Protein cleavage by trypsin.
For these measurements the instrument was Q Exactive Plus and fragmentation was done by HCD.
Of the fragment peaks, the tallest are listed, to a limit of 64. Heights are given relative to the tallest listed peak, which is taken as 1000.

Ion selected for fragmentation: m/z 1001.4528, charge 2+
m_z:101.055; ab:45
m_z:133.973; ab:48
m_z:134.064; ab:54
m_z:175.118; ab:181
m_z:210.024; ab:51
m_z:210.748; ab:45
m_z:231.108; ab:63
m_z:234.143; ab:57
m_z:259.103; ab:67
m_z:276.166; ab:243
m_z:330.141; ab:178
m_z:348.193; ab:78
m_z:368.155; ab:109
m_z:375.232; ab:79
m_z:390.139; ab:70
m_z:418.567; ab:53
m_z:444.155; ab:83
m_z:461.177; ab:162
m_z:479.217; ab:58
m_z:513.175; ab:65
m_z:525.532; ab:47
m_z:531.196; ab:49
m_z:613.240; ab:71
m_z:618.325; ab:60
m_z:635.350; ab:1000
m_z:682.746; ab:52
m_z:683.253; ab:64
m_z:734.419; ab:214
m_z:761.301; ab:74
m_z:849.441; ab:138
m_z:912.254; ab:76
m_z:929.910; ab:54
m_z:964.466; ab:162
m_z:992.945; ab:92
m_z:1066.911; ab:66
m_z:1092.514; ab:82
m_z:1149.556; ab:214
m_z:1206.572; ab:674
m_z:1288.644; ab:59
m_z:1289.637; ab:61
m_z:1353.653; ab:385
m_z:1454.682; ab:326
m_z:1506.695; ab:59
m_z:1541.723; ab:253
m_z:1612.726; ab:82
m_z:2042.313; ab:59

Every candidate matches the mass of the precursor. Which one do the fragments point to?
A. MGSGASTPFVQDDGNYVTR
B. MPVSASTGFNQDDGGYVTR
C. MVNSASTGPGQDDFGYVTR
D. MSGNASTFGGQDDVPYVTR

MSGNASTFGGQDDVPYVTR (D). Matched b and y ions stand at 3 for A, 3 for B, 3 for C and 15 for D.

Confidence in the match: 99%
Ions assigned: y(1) 175.118, SGN internal 259.103, y(2) 276.166, SGNA internal 330.141, y(3) 375.232, b(4) 390.139, b(5)-NH3 444.155, b(5) 461.177, b(6)-NH3 531.196, y(5)-NH3 618.325, y(5) 635.350, y(6) 734.419, y(7) 849.441, y(8) 964.466, parent-NH3^2 992.945, y(9) 1092.514, y(10) 1149.556, y(11) 1206.572, y(12) 1353.653, y(13) 1454.682, y(14) 1541.723